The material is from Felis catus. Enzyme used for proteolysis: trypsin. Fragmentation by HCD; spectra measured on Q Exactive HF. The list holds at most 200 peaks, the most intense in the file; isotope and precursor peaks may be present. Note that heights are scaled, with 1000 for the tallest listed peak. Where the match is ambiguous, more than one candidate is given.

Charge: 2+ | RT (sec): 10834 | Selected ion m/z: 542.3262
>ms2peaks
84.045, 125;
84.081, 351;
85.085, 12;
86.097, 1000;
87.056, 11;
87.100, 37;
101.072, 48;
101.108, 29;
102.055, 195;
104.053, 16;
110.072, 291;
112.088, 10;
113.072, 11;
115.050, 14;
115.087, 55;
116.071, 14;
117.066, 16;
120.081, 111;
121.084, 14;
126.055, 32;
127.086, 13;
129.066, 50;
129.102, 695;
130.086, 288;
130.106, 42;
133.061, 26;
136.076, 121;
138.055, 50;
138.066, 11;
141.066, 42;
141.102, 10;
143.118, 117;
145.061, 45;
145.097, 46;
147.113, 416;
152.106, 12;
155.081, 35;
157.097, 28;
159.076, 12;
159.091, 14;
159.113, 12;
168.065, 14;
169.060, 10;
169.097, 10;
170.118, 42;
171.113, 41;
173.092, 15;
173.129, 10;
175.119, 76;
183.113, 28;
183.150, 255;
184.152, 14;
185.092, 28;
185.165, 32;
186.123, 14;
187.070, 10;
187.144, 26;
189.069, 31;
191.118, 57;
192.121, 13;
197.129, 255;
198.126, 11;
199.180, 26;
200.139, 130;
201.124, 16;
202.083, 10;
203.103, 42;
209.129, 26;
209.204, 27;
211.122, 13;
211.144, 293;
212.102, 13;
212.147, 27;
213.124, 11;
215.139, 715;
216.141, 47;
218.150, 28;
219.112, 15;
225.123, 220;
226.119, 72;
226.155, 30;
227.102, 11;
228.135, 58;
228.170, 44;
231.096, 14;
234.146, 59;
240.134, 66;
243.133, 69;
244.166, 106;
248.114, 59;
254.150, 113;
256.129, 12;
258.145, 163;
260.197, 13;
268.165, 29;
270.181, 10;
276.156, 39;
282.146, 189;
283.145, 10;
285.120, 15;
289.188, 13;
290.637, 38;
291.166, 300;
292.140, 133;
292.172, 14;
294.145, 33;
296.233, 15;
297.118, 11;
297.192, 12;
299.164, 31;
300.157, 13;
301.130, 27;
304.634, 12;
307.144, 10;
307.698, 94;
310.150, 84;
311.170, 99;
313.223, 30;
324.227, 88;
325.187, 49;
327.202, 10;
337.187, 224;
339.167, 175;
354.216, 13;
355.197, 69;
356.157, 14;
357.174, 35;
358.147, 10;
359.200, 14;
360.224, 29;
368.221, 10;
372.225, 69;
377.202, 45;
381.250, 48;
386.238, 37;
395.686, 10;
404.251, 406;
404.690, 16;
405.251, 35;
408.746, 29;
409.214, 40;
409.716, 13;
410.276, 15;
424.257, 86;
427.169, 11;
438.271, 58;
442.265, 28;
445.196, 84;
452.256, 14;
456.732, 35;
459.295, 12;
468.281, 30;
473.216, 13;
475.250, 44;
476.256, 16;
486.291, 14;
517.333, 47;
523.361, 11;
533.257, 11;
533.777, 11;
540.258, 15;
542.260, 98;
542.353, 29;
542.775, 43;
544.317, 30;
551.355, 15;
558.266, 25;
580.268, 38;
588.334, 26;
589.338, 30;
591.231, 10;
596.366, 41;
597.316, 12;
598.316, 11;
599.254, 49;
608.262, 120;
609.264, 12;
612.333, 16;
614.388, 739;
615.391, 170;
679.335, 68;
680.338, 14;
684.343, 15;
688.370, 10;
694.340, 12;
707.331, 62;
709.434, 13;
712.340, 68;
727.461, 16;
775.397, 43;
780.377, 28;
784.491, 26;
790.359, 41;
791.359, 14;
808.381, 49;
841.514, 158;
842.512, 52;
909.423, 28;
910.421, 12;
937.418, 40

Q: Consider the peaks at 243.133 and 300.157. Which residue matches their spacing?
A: It works out to 57.024, which fits glycine (G) (residue mass 57.021).

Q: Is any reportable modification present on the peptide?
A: The answer is no.

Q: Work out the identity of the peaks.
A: {"84.045": "immonium E-H2O", "84.081": "immonium K-NH3", "85.085": "immonium K-NH3 iso1", "86.097": "immonium L/I", "87.056": "int. GG-CO", "87.100": "immonium L/I iso1", "101.108": "immonium K", "102.055": "a1", "115.050": "int. GG", "117.066": "int. GS-CO", "129.102": "y1-H2O", "130.086": "y1-NH3", "130.106": "y1-H2O iso1", "143.118": "int. LG-CO", "145.061": "int. GS", "147.113": "y1", "171.113": "int. LG", "183.150": "int. IP-CO", "184.152": "int. IP-CO iso1", "211.144": "int. IP", "212.147": "int. IP iso1", "215.139": "a2", "216.141": "a2 iso1", "225.123": "b2-H2O", "228.135": "int. LGG", "234.146": "y2", "240.134": "int. IGS-H2O", "243.133": "b2", "258.145": "int. IGS", "268.165": "int. GIP", "282.146": "b3-H2O", "291.166": "y3", "292.172": "y3 iso1", "300.157": "b3", "307.698": "y6²⁺", "324.227": "int. IPI", "325.187": "int. GGIP", "339.167": "b4-H2O", "357.174": "b4", "381.250": "int. GIPI", "386.238": "y4-H2O", "404.251": "y4", "405.251": "y4 iso1", "452.256": "b5-H2O", "468.281": "int. PIIGS", "517.333": "y5", "614.388": "y6", "615.391": "y6 iso1", "784.491": "y8", "841.514": "y9", "842.512": "y9 iso1"}

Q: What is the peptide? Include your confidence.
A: ELGGIPIIGSK (99%)